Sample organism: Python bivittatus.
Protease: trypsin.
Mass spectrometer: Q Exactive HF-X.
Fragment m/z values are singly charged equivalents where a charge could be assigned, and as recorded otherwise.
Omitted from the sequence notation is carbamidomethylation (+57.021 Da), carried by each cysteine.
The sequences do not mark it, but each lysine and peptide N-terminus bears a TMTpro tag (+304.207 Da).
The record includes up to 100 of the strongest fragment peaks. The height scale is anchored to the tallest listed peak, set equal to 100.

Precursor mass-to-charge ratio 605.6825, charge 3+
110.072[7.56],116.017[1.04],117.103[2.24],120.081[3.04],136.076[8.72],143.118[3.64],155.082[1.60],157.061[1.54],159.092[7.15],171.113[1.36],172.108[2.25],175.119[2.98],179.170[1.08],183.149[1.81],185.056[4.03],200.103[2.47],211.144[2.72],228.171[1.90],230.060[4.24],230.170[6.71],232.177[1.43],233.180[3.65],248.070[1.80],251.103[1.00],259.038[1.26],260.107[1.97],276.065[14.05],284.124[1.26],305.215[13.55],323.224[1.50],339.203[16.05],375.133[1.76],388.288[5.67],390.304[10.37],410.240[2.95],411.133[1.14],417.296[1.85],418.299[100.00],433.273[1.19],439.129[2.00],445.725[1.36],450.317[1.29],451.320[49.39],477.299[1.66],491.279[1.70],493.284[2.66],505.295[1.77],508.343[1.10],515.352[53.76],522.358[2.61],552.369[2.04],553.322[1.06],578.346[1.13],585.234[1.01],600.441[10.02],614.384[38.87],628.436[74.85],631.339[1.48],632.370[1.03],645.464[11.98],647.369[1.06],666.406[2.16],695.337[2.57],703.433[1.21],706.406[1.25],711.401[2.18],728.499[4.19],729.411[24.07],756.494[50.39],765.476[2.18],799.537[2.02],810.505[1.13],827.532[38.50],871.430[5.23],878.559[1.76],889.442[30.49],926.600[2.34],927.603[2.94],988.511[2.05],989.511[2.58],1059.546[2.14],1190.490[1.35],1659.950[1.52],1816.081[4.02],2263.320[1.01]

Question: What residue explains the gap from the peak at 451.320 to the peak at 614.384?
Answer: Gap: 163.064 | Match: tyrosine (Y) | Residue mass: 163.063

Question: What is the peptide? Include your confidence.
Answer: LPLQAVCDYK
Estimated probability: 99%

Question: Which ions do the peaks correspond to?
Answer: 418.299 = b1 | 628.436 = b3 | 515.352 = b2 | 756.494 = b4 | 451.320 = y1 | 614.384 = y2 | 827.532 = b5 | 889.442 = y4 | 729.411 = y3 | 339.203 = internal-PLQ | 276.065 = internal-CD | 305.215 = cleaved tag | 390.304 = a1 | 600.441 = a3 | 136.076 = Imm-Y | 871.430 = y4-H2O | 728.499 = a4 | 143.118 = internal-AV-CO | 410.240 = internal-PLQA | 211.144 = internal-PL | 200.103 = internal-QA | 926.600 = b6 | 172.108 = internal-QA-CO | 711.401 = y3-H2O | 1059.546 = y6 | 988.511 = y5 | 799.537 = a5 | 439.129 = internal-CDY | 260.107 = internal-VC | 183.149 = internal-PL-CO | 248.070 = internal-CD-CO | 375.133 = internal-VCD | 171.113 = internal-AV | 810.505 = b5-NH3